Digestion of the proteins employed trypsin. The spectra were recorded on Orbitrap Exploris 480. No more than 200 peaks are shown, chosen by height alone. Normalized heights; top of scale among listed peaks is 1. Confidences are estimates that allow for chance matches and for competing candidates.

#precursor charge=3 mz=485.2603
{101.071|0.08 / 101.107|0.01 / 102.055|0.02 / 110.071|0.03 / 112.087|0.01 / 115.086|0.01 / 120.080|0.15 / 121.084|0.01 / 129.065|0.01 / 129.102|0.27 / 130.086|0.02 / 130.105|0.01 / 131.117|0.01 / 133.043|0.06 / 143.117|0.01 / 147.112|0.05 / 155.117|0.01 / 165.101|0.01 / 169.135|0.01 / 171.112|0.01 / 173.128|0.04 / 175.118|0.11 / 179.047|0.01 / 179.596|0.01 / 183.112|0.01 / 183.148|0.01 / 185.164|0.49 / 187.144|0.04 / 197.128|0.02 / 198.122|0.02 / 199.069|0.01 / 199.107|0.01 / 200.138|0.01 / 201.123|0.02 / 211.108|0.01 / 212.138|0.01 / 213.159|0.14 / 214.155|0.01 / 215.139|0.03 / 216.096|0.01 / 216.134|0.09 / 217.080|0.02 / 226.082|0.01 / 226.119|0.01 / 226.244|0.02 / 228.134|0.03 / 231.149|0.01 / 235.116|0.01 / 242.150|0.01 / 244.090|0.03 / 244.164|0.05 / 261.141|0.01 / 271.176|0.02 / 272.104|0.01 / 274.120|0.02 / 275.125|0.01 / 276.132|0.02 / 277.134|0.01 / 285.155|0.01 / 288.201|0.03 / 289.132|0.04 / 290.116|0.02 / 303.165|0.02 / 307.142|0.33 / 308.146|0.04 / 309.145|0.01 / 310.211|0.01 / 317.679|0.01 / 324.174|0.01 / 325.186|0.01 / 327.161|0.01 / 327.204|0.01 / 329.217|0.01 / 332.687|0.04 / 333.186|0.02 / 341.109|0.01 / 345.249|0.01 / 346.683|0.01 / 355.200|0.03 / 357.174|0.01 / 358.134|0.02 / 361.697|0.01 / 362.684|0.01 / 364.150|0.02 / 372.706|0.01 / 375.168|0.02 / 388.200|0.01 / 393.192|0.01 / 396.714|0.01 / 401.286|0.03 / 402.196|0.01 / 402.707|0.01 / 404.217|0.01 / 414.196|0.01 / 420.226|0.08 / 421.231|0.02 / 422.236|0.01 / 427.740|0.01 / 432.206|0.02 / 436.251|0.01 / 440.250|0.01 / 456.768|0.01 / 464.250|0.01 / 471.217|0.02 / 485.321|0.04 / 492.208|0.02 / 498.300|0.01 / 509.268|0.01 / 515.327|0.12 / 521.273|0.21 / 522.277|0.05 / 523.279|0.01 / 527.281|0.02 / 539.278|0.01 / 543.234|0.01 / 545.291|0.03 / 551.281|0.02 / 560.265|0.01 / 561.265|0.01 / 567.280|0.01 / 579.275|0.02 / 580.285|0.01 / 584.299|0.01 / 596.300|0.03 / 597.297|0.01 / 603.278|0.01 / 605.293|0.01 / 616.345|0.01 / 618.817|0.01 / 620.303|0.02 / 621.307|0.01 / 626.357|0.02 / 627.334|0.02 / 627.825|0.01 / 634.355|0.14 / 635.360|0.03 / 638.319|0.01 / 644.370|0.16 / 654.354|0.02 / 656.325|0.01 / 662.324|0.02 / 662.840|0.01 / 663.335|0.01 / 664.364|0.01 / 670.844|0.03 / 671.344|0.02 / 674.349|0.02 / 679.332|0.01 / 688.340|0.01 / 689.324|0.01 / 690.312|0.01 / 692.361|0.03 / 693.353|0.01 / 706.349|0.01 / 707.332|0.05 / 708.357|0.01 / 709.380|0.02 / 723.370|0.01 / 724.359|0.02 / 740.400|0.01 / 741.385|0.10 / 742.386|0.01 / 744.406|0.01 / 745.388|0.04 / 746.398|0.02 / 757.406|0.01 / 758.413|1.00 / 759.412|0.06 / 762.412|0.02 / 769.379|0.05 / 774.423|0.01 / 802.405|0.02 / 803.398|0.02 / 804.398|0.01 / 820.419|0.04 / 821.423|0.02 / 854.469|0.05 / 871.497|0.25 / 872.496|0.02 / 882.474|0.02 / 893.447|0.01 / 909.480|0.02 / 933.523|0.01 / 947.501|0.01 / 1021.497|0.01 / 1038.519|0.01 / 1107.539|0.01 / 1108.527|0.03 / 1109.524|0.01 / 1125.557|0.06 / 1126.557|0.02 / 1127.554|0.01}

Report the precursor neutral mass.
It is 1452.759 Da, since (m/z − 1.00728) × 3 gives that value.

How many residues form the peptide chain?
The peptide is 12 residues long.

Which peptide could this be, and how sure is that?
ISKSEFQITIC[+57.0215]K
Estimated confidence: 99%

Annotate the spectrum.
307.142	y2
129.102	y1-H2O
521.273	y4
120.080	Imm-F
634.355	y5
420.226	y3
101.071	Imm-Q
133.043	Imm-C(cam)
1125.557	y9
147.112	y1
522.277	y4 13C
820.419	b7
289.132	y2-H2O
745.388	y6-NH3
308.146	y2 13C
173.128	a2
1108.527	y9-NH3
545.291	b5
670.844	y11^2+
635.360	y5 13C
692.361	b6
201.123	b2
1126.557	y9 13C
674.349	b6-H2O
762.412	y6
909.480	y7
130.086	y1-NH3
671.344	y11^2+ 13C
102.055	Imm-E
421.231	y3 13C
375.168	internal TIC[+57.0215]
432.206	internal SKSE
364.150	internal SEF
802.405	b7-H2O
627.334	y10^2+
746.398	y6-NH3 13C
303.165	internal SKS
803.398	b7-NH3
492.208	internal SEFQ
290.116	y2-NH3
527.281	b5-H2O
821.423	b7 13C
130.105	y1-H2O 13C
509.268	b9-NH3^2+
1127.554	y9 13C2
372.706	y6-H2O^2+
1109.524	y9-NH3 13C
285.155	internal SKS-H2O
1107.539	y9-H2O
1038.519	y8
183.112	b2-H2O
1021.497	y8-NH3
101.107	Imm-K
523.279	y4 13C2
422.236	y3 13C2
616.345	y5-H2O
804.398	b7-NH3 13C
346.683	b6^2+
402.196	b7-NH3^2+
618.817	y10-NH3^2+
664.364	a6
121.084	Imm-F 13C
329.217	b3
744.406	y6-H2O
261.141	y4^2+
317.679	y5^2+